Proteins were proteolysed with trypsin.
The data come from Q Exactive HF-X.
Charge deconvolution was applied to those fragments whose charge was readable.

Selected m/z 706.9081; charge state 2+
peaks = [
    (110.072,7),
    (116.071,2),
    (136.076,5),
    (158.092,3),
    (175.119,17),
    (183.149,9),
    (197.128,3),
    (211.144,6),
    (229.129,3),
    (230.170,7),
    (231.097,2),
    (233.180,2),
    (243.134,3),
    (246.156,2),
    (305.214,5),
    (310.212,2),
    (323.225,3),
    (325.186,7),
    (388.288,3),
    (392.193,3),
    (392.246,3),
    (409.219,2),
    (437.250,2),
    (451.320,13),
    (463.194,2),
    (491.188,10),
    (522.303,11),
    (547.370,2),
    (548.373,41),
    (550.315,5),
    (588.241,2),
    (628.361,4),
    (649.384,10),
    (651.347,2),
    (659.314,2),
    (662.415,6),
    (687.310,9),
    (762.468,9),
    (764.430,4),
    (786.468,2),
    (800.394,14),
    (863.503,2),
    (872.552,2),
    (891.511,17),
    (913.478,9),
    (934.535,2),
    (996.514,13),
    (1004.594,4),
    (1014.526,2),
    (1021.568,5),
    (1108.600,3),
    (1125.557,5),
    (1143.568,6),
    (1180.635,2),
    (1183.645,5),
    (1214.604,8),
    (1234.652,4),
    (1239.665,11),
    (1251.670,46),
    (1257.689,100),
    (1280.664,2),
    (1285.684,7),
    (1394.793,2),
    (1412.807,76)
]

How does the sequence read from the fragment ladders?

Taking the precursor at m/z 706.9081 with its charge of 2+, we get a neutral mass of 1411.802 Da.

y ladder from the C-terminus, baseline water + proton = 19.018:
y1 175.119: +156.101 = R
y2 246.156: +71.037 = A
y3 409.219: +163.063 = Y
y4 522.303: +113.084 = L/I
y5 651.347: +129.044 = E
y6 764.430: +113.083 = L/I
y7 863.503: +99.073 = V
y8 934.535: +71.032 = A
y9 1021.568: +87.033 = S
Last y ion to MH+: 391.24 = S with the terminal +304.21

We read the b series from the N-terminus, starting from a proton (1.007):
b1 392.246: +391.239 = S with the terminal +304.21
b3 550.315: +158.069 = tentatively A + S, or G + T, order unknown
b4 649.384: +99.069 = V
b5 762.468: +113.084 = L/I
b6 891.511: +129.043 = E
b7 1004.594: +113.083 = L/I
Remainder from the last b ion to MH+ minus water: 390.20 = a gap that this step does not resolve

With a calculated mass of 1411.800 Da, (+304.21)-SSAVLEIYAR is the matched peptide. The masses do not tell L from I, so that choice is not read from the ladders.

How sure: confident
Marked peaks:
175.119	y1
246.156	y2
409.219	y3
522.303	y4
651.347	y5
764.430	y6
863.503	y7
934.535	y8
1021.568	y9
392.246	b1
550.315	b3
649.384	b4
762.468	b5
891.511	b6
1004.594	b7
158.092	y1-NH3
229.129	y2-NH3
392.193	y3-NH3
1412.807	parent
136.076	imm(Y)
305.214	intact tag